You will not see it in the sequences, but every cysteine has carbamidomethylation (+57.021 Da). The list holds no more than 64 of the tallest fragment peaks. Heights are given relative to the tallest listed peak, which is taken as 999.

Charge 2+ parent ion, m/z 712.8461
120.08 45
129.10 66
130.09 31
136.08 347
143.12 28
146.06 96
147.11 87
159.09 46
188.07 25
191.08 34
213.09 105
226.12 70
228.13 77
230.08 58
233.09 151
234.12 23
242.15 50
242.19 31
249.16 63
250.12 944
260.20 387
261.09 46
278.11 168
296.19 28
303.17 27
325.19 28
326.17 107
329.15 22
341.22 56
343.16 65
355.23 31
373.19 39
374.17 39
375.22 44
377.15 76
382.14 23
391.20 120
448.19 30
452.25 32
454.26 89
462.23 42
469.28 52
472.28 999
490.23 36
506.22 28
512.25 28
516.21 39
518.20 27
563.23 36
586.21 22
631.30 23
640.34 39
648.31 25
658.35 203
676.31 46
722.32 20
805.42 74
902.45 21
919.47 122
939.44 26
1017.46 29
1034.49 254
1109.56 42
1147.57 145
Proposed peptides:
  NYLDNFWPDLK (99%)
Chemical formula: C68H93N15O19
Monoisotopic mass: 1423.6772 Da
Explained intensity: 80%
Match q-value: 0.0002
Measured neutral mass: 1423.678 Da
Matched peaks: 147.11 -> y1 +K, 260.20 -> y2 +L, 375.22 -> y3 +D, 472.28 -> y4 +P, 658.35 -> y5 +W, 805.42 -> y6 +F, 919.47 -> y7 +N, 1034.49 -> y8 +D, 1147.57 -> y9 +L, 278.11 -> b2 +NY, 391.20 -> b3 +L, 506.22 -> b4 +D, 129.10 -> y1-H2O, 130.09 -> y1-NH3, 242.19 -> y2-H2O, 454.26 -> y4-H2O, 640.34 -> y5-H2O, 902.45 -> y7-NH3, 1017.46 -> y8-NH3, 261.09 -> b2-NH3, 373.19 -> b3-H2O, 374.17 -> b3-NH3, 250.12 -> a2, 213.09 -> PD internal, 230.08 -> DN internal, 326.17 -> PDL internal, 343.16 -> LDN internal, 377.15 -> DNF internal, 448.19 -> NFW internal, 490.23 -> LDNF internal, 512.25 -> WPDL internal, 563.23 -> DNFW internal, 120.08 -> immonium F, 136.08 -> immonium Y, 159.09 -> immonium W

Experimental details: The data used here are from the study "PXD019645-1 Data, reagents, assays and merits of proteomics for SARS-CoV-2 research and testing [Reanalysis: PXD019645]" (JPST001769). Peptides were produced with trypsin as the protease. The instrument in this experiment was Orbitrap Fusion Lumos.